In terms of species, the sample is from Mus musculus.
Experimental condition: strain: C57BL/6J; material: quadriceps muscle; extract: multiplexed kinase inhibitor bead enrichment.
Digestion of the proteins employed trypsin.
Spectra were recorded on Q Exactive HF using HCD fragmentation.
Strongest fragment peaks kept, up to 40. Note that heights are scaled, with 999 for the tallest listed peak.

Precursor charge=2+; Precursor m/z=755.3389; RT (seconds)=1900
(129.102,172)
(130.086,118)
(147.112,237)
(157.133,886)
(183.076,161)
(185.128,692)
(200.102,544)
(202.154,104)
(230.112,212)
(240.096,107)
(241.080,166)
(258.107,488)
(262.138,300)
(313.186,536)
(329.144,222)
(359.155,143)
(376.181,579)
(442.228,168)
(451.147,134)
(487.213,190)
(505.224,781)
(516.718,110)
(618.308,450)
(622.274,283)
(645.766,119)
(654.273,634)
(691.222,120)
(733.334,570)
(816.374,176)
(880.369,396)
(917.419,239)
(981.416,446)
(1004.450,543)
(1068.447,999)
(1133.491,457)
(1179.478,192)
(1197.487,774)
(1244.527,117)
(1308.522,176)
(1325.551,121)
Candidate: LAQESTM(+15.99)DIENDK
Match confidence: confident
Elemental formula: C60H100N16O27S | Precursor mass error: -2.1 ppm | Share of listed intensity explained: 91% | Bonds covered: 11 of 12 | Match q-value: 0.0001 | Observed mass: 1508.663 Da
Assignments: 147.112 is y1, 262.138 is y2, 376.181 is y3, 505.224 is y4, 618.308 is y5, 733.334 is y6, 880.369 is y7, 981.416 is y8, 1068.447 is y9, 1197.487 is y10, 1325.551 is y11, 185.128 is b2, 313.186 is b3, 442.228 is b4, 129.102 is y1-H2O, 130.086 is y1-NH3, 359.155 is y3-NH3, 487.213 is y4-H2O, 816.374 is y7-CH4SO, 917.419 is y8-CH4SO, 1004.450 is y9-CH4SO, 1133.491 is y10-CH4SO, 1179.478 is y10-H2O, 1308.522 is y11-NH3, 654.273 is y11-H2O²⁺, 157.133 is a2, 200.102 is internal AQ, 230.112 is internal QE-CO, 240.096 is internal QE-H2O, 258.107 is internal QE, 329.144 is internal AQE, 451.147 is internal STM(+15.99)D